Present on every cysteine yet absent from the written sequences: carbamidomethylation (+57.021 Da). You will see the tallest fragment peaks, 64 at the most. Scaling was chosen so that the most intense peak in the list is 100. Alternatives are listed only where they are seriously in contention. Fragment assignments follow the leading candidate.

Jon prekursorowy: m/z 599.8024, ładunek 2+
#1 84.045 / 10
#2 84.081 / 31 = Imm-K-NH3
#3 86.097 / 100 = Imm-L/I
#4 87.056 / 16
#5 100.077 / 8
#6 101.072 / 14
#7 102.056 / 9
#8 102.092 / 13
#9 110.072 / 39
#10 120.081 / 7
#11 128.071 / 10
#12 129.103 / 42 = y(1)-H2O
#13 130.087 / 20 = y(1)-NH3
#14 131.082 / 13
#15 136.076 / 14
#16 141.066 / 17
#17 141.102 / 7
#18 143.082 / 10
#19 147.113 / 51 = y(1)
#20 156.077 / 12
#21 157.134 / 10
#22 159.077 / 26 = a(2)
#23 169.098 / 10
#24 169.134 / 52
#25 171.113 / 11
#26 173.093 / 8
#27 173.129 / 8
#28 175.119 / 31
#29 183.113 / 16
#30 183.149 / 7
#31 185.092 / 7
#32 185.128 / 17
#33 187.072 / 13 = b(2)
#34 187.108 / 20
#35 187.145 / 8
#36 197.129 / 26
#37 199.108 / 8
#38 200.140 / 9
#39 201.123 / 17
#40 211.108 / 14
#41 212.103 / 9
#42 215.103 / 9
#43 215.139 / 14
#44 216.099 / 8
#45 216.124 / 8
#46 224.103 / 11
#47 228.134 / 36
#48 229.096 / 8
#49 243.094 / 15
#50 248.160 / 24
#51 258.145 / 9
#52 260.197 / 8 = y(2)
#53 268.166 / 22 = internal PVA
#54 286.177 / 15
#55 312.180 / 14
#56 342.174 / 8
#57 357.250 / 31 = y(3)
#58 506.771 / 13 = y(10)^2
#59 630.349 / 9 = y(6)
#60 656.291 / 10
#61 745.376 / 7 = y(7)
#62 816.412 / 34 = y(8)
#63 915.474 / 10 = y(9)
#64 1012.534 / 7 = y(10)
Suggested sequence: GQ(deam)PVADTGDPIK - confident
Bond coverage: 8 of 11; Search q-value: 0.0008; Protein match: ATP synthase subunit beta, mitochondrial (atp-2, P46561); Residues: 131-142; Organism: Caenorhabditis elegans

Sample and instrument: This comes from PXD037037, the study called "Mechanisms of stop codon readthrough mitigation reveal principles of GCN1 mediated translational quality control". Organisms in this study: Caenorhabditis elegans and Homo sapiens. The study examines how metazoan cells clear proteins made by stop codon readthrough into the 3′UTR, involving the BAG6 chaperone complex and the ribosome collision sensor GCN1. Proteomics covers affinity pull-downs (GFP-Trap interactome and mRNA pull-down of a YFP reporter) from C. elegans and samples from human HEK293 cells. For digestion, trypsin was used. Run on Q Exactive HF, fragmented with HCD.